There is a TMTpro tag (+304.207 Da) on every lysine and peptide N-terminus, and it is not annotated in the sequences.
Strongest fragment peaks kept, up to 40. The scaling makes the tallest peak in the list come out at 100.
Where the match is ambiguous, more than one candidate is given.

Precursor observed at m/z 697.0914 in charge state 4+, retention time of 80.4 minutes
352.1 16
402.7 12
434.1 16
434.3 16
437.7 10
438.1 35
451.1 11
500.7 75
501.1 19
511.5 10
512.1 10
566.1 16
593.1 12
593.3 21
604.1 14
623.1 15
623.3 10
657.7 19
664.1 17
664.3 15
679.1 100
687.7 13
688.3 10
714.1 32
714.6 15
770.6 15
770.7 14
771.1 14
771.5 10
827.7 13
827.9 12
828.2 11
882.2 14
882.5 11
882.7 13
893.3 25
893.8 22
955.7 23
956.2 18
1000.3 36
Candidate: EQQNAFYEILNMPN[+0.9840]LNEEQR, low; alternatively EQQNAFYEILNMPNLN[+0.9840]EEQR, very low; alternatively EQQNAFYEILNMPNLNEEQ[+0.9840]R, very low
From protein: Immunoglobulin G-binding protein A (spa, P38507) | Protein positions: 161-180 | Taxon: Staphylococcus aureus
Annotated peaks for the first candidate: y8++ 500.7, y8 1000.3, b5++ 438.1, b12++ 893.3, y15++ 955.7, b1 434.3, y10++ 623.1, y14++ 882.2, b10++ 770.7, b11++ 827.9

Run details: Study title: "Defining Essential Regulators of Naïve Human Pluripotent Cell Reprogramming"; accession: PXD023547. The origin of the sample is Homo sapiens. Cleavage enzyme: trypsin. Data were collected with CID fragmentation on Orbitrap Fusion Lumos. MS2 resolution: low (0.5 m/z tolerance).